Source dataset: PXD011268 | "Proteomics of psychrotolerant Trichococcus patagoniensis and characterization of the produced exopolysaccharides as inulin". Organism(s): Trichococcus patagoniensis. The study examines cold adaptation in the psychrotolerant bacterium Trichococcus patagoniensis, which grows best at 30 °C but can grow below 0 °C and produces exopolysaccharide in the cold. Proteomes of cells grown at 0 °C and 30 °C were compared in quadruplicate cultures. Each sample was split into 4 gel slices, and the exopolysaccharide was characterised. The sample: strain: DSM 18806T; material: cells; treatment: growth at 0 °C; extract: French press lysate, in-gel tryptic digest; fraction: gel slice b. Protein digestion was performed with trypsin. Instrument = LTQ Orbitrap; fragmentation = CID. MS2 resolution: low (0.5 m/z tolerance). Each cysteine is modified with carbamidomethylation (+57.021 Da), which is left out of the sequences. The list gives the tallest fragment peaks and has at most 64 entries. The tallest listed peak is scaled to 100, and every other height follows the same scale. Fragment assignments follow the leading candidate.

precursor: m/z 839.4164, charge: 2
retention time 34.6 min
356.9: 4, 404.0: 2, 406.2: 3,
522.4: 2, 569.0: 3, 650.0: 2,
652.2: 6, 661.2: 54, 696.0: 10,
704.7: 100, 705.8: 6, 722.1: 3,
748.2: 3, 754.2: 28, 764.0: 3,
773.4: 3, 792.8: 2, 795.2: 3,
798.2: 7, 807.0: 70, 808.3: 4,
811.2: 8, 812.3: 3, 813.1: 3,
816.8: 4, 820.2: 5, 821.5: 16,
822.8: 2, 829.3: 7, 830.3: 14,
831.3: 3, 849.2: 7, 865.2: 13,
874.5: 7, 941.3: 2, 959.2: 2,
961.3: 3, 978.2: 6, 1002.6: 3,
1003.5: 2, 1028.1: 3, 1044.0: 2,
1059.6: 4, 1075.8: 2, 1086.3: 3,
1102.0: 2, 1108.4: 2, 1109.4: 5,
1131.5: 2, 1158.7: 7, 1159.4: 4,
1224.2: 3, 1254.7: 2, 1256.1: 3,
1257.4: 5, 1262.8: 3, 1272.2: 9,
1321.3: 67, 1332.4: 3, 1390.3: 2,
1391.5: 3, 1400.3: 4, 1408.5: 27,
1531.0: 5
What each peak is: 406.2 y3, 748.2 y6, 849.2 y7, 1109.4 y9, 1321.3 y11, 661.2 y11^2+, 1408.5 y12, 704.7 y12^2+, 754.2 y13^2+, 569.0 b6, 829.3 b8, 1159.4 b11, 1391.5 y12-17, 696.0 y12-18^2+ or y12-17^2+, 811.2 y14^2+ or b8-18, 830.3 p-18^2+
Proposed peptide: GLVSPDM(ox)LTNDIQMK
Estimated probability: 0.99
PTMs: oxidation on M7
Molecular formula: C70H120N18O25S2
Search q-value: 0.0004
Organism: Trichococcus patagoniensis
Precursor neutral mass: 1676.818 Da